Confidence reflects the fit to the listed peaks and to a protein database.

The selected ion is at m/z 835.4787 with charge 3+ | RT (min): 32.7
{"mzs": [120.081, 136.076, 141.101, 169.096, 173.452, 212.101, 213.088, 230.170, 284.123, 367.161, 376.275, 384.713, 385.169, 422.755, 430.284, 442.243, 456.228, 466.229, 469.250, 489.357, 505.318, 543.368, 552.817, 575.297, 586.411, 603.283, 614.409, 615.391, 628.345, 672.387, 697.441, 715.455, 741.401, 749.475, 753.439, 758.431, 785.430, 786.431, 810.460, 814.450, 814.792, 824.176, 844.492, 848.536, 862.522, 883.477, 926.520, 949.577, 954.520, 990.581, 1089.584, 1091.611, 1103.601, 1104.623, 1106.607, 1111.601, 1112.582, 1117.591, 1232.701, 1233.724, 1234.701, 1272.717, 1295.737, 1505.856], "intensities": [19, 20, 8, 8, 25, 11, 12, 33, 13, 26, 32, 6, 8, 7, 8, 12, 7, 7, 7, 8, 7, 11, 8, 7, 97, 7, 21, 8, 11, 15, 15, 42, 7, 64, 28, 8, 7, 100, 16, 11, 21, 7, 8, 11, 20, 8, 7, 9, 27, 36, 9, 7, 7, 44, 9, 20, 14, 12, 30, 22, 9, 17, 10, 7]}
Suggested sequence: [TMT6plex]-LSIATFQNPAPDATVYPLK[TMT6plex]
Reliability: confident
Runners-up: n/a
Modified residues: a TMT 6/10/11-plex tag on the N-terminus and a TMT 6/10/11-plex tag on K19
Elemental formula: C111[13C]8H188N24[15N]2O32
Calculated monoisotopic mass: 2503.4092 Da
Precursor mass error: +2.0 ppm
Observed mass: 2503.414 Da
Order taken from the database: L1-S2, P9-A10, P11-A13
Fragment annotation: 376.275: y1, 489.357: y2, 586.411: y3, 749.475: y4, 848.536: y5, 949.577: y6, 1232.701: y9, 430.284: b2, 543.368: b3, 614.409: b4, 715.455: b5, 862.522: b6, 990.581: b7, 1104.623: b8, 1272.717: b10, 697.441: b5-H2O, 141.101: int PA-CO, 169.096: int PA, 212.101: int NP, 213.088: int PD, 284.123: int APD, 385.169: int PDAT, 120.081: imm. F, 136.076: imm. Y, 230.170: intact tag

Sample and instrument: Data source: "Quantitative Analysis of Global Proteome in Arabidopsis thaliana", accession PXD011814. Source species: Arabidopsis thaliana. Liquid nitrogen grinding, urea lysis, TCA precipitation, trypsin digestion, TMT 6-plex labelling, high pH RP-HPLC into 18 fractions, nanoLC-MS/MS on Q Exactive with EASY-nLC 1000. Experimental condition: material: seedling. Digestion enzyme: trypsin. Acquisition details: instrument Q Exactive, fragmentation HCD.